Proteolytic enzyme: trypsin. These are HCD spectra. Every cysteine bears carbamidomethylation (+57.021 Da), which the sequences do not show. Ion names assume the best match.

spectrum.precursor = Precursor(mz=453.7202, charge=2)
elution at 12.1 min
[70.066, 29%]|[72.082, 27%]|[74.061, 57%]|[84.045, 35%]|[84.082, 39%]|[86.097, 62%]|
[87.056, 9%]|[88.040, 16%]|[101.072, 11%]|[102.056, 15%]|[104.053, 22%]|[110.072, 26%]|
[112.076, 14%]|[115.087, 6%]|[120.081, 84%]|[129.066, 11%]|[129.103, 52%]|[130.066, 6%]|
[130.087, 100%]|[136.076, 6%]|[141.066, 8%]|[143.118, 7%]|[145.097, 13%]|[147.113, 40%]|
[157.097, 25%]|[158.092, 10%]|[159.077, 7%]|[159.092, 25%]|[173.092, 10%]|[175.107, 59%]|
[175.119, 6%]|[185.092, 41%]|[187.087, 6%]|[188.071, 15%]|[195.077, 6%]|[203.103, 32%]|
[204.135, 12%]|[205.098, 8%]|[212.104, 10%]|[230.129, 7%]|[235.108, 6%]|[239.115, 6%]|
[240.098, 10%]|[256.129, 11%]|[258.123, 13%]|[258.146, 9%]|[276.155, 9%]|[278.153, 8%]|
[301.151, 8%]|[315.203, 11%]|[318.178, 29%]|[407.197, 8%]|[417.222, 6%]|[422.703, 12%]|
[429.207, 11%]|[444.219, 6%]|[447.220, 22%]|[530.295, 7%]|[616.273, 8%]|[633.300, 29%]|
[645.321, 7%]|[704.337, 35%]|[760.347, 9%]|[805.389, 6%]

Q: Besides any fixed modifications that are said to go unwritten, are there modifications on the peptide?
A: No, none.

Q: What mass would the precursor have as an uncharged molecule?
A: 905.426 Da, from (m/z − 1.00728) × 2.

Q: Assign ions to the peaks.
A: 147.11 -> y1+ +K | 204.14 -> y2+ +G | 318.18 -> y3+ +N | 447.22 -> y4+ +E | 633.30 -> y5+ +W | 704.34 -> y6+ +A | 805.39 -> y7+ +T | 203.10 -> b2+ +TT | 129.10 -> y1-H2O+ | 130.09 -> y1-NH3+ | 301.15 -> y3-NH3+ | 429.21 -> y4-H2O+ | 616.27 -> y5-NH3+ | 185.09 -> b2-H2O+ | 256.13 -> b3-H2O+ | 74.06 -> a1+ | 175.11 -> a2+ | 145.10 -> int(TA-CO) | 173.09 -> int(TA) | 230.13 -> int(AW-CO) | 258.12 -> int(AW) | 84.05 -> immonium E-H2O | 84.08 -> immonium K-NH3 | 87.06 -> immonium N | 102.06 -> immonium E | 159.09 -> immonium W

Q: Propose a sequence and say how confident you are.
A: TTAWENGK
Reliability: 0.99

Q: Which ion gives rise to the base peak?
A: m/z 130.087 is y1-NH3+: the last residue (K), charge 1+ after loss of ammonia.